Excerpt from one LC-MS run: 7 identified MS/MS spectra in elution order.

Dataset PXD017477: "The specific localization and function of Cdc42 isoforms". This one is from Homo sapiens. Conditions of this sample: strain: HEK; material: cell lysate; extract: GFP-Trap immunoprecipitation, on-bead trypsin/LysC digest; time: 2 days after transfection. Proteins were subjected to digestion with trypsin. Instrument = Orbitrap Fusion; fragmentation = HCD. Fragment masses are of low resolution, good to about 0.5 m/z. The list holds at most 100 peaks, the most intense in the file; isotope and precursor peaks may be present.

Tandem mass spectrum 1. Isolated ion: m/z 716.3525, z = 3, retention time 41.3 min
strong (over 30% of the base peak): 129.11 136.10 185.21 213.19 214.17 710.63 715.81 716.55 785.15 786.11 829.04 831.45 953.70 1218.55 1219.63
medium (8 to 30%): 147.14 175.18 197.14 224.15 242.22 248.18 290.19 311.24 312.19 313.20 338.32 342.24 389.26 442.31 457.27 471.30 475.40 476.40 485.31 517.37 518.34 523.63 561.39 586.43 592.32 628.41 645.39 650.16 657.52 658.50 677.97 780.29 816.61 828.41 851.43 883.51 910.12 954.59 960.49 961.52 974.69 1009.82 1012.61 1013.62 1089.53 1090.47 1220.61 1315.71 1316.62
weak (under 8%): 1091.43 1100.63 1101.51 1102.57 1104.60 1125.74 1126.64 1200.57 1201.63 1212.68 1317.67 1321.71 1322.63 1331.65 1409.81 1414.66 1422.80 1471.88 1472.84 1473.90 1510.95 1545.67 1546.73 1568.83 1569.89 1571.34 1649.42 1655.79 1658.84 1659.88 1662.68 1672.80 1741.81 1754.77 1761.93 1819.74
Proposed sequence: QISYSPGVCSIEHQQEITK
Conf.: probable
Labelled peaks: 785.15 (y14^2); 710.63 (precursor-H2O^3); 214.17 (a2); 136.10 (Y immonium); 129.11 (y1-H2O); 953.70 (y17^2); 248.18 (y2); 828.41 (y15^2); 147.14 (y1); 883.51 (y7); 658.50 (y11^2); 242.22 (b2); 224.15 (b2-H2O); 290.19 (b5^2); 1012.61 (y8); 1315.71 (y11); 910.12 (y16^2); 523.63 (y14^3); 1013.62 (y8 isotope); 311.24 (b3-H2O); 1316.62 (y11 isotope); 442.31 (y7^2); 561.39 (b5-H2O); 1009.82 (y18^2); 1212.68 (y10); 1125.74 (y9); 1568.83 (y14); 1471.88 (y13); 1569.89 (y14 isotope); 1126.64 (y9 isotope); 1472.84 (y13 isotope); 1414.66 (y12); 1655.79 (y15)

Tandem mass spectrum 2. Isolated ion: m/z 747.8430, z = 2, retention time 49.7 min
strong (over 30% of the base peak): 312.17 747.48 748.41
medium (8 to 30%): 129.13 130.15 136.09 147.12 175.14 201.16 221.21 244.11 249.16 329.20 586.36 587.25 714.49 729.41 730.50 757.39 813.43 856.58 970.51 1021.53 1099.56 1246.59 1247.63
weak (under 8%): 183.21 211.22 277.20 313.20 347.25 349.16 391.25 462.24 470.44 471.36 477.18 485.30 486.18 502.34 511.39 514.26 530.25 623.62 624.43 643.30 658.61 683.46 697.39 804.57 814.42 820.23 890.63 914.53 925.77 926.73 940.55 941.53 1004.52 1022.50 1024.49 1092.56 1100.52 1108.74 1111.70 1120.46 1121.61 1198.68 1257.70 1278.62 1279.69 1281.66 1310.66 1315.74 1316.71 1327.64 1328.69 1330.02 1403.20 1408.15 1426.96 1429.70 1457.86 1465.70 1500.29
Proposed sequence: TFFENVNLCDHR
Conf.: probable
Labelled peaks: 312.17 (y2); 221.21 (a2); 249.16 (b2); 757.39 (y6); 175.14 (y1); 970.51 (y8); 1246.59 (y10); 856.58 (y7); 1099.56 (y9); 1247.63 (y10 isotope); 1100.52 (y9 isotope); 643.30 (y5); 697.39 (y11^2); 530.25 (y4)

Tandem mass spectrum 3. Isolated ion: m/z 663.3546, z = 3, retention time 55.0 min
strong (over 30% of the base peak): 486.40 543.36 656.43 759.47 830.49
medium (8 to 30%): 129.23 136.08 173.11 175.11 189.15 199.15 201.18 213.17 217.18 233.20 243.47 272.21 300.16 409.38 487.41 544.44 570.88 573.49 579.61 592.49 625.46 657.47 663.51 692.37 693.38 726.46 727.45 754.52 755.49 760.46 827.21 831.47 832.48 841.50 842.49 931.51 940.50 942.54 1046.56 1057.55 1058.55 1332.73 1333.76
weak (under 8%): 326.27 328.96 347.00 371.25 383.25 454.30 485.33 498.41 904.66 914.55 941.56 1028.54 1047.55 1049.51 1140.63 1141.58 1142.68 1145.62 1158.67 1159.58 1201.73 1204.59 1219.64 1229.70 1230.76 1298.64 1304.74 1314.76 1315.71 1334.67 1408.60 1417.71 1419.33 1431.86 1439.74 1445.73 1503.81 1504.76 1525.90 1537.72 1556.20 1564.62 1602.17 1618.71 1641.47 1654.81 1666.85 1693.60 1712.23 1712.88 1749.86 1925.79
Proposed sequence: ILREIESTDTACIGPTLR
Conf.: probable
Labelled peaks: 543.36 (y5); 759.47 (y7); 486.40 (y4); 830.49 (y8); 656.43 (y6); 544.44 (y5 isotope); 1057.55 (b9); 760.46 (y7 isotope); 754.52 (b6); 175.11 (y1); 570.88 (b10-H2O^2); 199.15 (a2); 1332.73 (b12); 726.46 (a6); 831.47 (y8 isotope); 1058.55 (b9 isotope); 487.41 (y4 isotope); 272.21 (y5^2); 841.50 (b7); 931.51 (y9); 942.54 (b8); 755.49 (b6 isotope); 625.46 (b5); 1333.76 (b12 isotope); 1046.56 (y10); 1158.67 (b10); 1140.63 (b10-H2O); 383.25 (b3); 371.25 (y3-H2O); 1028.54 (y10-H2O); 1229.70 (b11); 1047.55 (y10 isotope); 328.96 (y6^2); 1159.58 (b10 isotope); 1230.76 (b11 isotope); 1314.76 (b12-H2O); 1315.71 (b12-H2O isotope); 1445.73 (b13)

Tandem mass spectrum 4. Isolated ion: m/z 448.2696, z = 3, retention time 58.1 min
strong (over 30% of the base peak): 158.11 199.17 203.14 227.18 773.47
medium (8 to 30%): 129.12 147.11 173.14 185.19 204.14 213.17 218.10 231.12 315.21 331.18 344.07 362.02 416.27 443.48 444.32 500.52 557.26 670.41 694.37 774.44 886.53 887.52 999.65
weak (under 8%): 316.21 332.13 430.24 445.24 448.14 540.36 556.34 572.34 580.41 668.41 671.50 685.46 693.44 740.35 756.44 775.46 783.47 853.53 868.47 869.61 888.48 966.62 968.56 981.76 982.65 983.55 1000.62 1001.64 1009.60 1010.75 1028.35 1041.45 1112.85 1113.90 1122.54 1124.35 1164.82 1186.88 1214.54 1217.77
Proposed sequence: MVILLCNLKPAK
Conf.: probable
Labelled peaks: 203.14 (a2); 158.11 (y3^2); 773.47 (y7); 886.53 (y8); 129.12 (y1-H2O); 315.21 (y3); 231.12 (b2); 443.48 (y4 or y8^2); 887.52 (y8 isotope); 218.10 (y2); 774.44 (y7 isotope); 999.65 (y9); 147.11 (y1); 670.41 (y6); 344.07 (b3); 557.26 (y10^2); 500.52 (y9^2); 1000.62 (y9 isotope); 556.34 (y5); 671.50 (y6 isotope); 756.44 (y7-NH3)

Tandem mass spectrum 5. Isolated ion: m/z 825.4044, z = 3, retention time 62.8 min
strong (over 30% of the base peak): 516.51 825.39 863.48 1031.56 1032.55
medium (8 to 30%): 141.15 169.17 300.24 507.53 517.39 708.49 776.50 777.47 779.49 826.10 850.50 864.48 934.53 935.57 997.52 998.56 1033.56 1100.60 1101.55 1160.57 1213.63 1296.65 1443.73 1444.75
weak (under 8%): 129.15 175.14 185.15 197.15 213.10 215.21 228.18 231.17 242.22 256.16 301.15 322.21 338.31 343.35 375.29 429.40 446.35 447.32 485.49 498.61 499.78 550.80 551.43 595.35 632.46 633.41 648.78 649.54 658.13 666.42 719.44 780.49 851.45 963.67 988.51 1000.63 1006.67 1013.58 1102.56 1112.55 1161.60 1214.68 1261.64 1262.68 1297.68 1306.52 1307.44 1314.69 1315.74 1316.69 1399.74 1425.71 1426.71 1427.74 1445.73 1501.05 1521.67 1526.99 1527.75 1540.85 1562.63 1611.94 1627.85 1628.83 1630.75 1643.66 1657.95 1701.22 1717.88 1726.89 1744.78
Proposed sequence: LASGEHIAAFCLTEPASGSDAASIR
Conf.: probable
Labelled peaks: 1031.56 (y11); 516.51 (y11^2); 1032.55 (y11 isotope); 863.48 (y9); 776.50 (y8); 1100.60 (b11); 517.39 (y5); 934.53 (y10); 997.52 (b10); 1101.55 (b11 isotope); 850.50 (b9); 864.48 (y9 isotope); 1443.73 (b14); 1213.63 (b12); 1296.65 (b13-H2O); 779.49 (b8); 1444.75 (b14 isotope); 998.56 (b10 isotope); 777.47 (y8 isotope); 935.57 (y10 isotope); 1160.57 (y12); 708.49 (b7); 719.44 (y7); 632.46 (y6); 595.35 (b6); 1425.71 (b14-H2O); 175.14 (y1); 851.45 (b9 isotope); 1214.68 (b12 isotope); 1426.71 (b14-H2O isotope); 1297.68 (b13-H2O isotope); 185.15 (b2); 1161.60 (y12 isotope); 550.80 (b11^2); 1013.58 (y11-H2O); 375.29 (y3); 1261.64 (y13); 1314.69 (b13); 780.49 (b8 isotope); 446.35 (y4); 633.41 (y6 isotope); 1262.68 (y13 isotope); 1315.74 (b13 isotope); 1540.85 (b15)

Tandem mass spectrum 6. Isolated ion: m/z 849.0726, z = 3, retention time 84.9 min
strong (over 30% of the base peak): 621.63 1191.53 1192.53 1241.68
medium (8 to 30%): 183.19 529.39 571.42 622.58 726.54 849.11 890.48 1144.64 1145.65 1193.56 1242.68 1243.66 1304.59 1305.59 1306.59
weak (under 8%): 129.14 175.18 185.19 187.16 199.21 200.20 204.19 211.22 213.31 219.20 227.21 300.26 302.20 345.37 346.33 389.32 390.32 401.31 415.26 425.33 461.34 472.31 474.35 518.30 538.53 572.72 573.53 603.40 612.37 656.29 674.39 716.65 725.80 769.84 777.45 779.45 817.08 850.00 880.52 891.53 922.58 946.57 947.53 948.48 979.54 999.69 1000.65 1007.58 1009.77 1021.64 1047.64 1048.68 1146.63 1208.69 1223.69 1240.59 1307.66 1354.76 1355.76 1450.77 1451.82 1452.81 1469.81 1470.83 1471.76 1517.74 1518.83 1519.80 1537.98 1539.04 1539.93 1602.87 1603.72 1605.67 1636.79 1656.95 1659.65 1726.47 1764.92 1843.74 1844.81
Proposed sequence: RWMEACLGEDLPPTTELEEGLR
Conf.: probable
Labelled peaks: 621.63 (y11^2); 1241.68 (y11); 1191.53 (b10); 1192.53 (b10 isotope); 1242.68 (y11 isotope); 1304.59 (b11); 1144.64 (y10); 1305.59 (b11 isotope); 1145.65 (y10 isotope); 890.48 (b7); 726.54 (y13-H2O^2); 947.53 (b8); 777.45 (b6); 129.14 (a1); 175.18 (y1); 891.53 (b7 isotope); 674.39 (b5); 1047.64 (y9); 612.37 (y11-H2O^2); 946.57 (y8); 656.29 (b5-H2O); 345.37 (y3); 1048.68 (y9 isotope); 948.48 (b8 isotope); 1223.69 (y11-H2O); 1469.81 (y13); 1355.76 (y12 isotope); 1354.76 (y12)

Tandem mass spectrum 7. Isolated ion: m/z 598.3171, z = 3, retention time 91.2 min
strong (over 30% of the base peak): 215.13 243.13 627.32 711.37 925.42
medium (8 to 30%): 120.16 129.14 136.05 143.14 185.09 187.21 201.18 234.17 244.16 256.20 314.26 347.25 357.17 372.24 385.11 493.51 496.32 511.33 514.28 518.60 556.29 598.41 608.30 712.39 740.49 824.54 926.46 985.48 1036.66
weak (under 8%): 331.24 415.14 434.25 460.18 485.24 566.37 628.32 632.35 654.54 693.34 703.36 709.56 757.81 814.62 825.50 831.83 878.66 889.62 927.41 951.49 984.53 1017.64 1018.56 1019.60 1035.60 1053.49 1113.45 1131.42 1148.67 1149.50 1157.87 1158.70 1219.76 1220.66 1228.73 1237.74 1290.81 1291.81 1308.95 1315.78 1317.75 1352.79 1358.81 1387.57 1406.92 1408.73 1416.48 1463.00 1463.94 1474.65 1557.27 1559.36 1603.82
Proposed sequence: LEELAALQTLCSSSISK
Conf.: probable
Labelled peaks: 711.37 (y7); 215.13 (a2); 243.13 (b2); 925.42 (y9); 627.32 (b6); 712.39 (y7 isotope); 926.46 (y9 isotope); 372.24 (b3); 608.30 (y6); 129.14 (y1-H2O); 556.29 (b5); 740.49 (b7); 234.17 (y2); 314.26 (b6^2); 347.25 (y3); 485.24 (b4); 434.25 (y4); 628.32 (b6 isotope); 693.34 (y7-H2O); 951.49 (b9-H2O); 1035.60 (y10-H2O); 1148.67 (y11-H2O); 1053.49 (y10); 1149.50 (y11-H2O isotope); 1237.74 (y12)